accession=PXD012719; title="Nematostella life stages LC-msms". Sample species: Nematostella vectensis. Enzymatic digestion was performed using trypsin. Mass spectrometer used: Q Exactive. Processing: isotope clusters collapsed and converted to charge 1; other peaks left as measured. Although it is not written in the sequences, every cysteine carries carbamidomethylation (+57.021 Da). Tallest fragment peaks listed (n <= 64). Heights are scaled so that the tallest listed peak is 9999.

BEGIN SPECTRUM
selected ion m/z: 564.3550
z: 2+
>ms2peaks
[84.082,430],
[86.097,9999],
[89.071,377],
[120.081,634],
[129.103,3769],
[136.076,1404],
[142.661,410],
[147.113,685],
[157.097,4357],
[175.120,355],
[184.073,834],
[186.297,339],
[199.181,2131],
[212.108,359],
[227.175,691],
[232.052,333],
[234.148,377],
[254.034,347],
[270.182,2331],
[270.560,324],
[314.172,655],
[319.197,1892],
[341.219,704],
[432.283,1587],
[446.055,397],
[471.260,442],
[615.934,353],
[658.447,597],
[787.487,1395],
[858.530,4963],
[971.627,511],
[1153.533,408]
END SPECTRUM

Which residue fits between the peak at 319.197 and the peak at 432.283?
They sit 113.086 apart, and that matches leucine or isoleucine (L/I) (residue mass 113.084).

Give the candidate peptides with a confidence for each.
(+43.01)-LIAELLLTAK - 90%

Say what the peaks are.
147.113 (y1 +K), 319.197 (y3 +TA), 432.283 (y4 +L), 658.447 (y6 +LL), 787.487 (y7 +E), 858.530 (y8 +A), 971.627 (y9 +I), 157.097 (b1 +(+43.01)-L), 270.182 (b2 +I), 341.219 (b3 +A), 129.103 (a1), 199.181 (int. LL-CO), 227.175 (int. LL), 314.172 (int. IAE), 84.082 (imm(K-NH3)), 86.097 (imm(L/I))

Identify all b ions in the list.
b1, b2 and b3.

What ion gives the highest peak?
Identity of m/z 86.097: imm(L/I) - the immonium ion of leucine or isoleucine.

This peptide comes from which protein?
Eukaryotic translation initiation factor 4 gamma 2 (NEMVEDRAFT_v1g130495, A7ST03), residues 595 to 604.

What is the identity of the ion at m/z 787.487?
m/z 787.487 represents y7, namely the last 7 residues (ELLLTAK), charge 1+.